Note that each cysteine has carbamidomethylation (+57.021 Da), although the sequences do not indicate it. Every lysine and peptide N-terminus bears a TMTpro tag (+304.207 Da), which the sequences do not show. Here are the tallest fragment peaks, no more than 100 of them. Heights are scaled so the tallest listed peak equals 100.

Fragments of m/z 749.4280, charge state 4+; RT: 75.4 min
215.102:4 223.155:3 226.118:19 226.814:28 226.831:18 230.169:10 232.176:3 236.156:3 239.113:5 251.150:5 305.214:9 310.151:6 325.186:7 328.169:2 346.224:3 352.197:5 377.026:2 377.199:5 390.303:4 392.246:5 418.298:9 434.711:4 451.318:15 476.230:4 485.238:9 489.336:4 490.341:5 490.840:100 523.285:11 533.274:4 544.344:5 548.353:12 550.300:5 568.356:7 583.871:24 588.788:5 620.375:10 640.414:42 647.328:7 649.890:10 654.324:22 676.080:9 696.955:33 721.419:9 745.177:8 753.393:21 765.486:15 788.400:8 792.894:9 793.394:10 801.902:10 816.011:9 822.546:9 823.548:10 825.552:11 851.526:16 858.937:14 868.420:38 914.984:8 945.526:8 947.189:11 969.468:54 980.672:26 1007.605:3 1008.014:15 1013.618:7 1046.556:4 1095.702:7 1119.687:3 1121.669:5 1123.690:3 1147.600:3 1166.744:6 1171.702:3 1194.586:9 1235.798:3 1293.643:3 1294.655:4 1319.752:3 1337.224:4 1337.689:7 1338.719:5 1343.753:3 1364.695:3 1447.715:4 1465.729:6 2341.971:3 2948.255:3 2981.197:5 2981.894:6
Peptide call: SMMVDTPQVATHLLADPKK (0.99)
Chemical formula: C114[13C]21H227N27[15N]6O37S2 | Calculated mass: 2993.6864 Da | Error: -1.2 ppm | Share of listed intensity explained: 67% | Bond coverage: 16 of 18 | Order not fixed by the main ion series: P7-Q8, P17-K18
Labelled peaks:
215.10,internal VD
223.16,internal HL-CO
226.12,internal PQ
239.11,internal TH
251.15,internal HL
305.21,whole tag
310.15,internal ATH
325.19,internal PQV
352.20,internal THL
392.25,b1
451.32,y1
490.84,y3^2+
523.29,b2
544.34,y9^3+
548.35,y4^2+
583.87,y5^2+
640.41,y6^2+
654.32,b3
676.08,y13^3+
696.96,y7^2+
745.18,p-NH3^4+
753.39,b4
765.49,y8^2+
792.89,b12-H2O^2+
793.39,b12-H2O^2+ isotope
801.90,b12^2+
816.01,y9^2+
851.53,y10^2+
868.42,b5
914.98,b14^2+
969.47,b6
980.67,y3
1008.01,b16^2+
1013.62,y13^2+
1095.70,y4
1166.74,y5
1194.59,b8
1293.64,b9
1294.66,b9 isotope
1364.70,b10
1447.72,b11-H2O
1465.73,b11

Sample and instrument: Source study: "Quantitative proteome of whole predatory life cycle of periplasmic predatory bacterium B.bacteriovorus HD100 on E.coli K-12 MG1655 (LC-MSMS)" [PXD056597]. The biological source of the sample is Bdellovibrio bacteriovorus HD100. The sample: strain: HD100 and K-12 MG1655; material: cell pellet; genotype: wild type; medium: Ca/HEPES buffer. Protease: trypsin. The mass spectrometer was Orbitrap Fusion Lumos.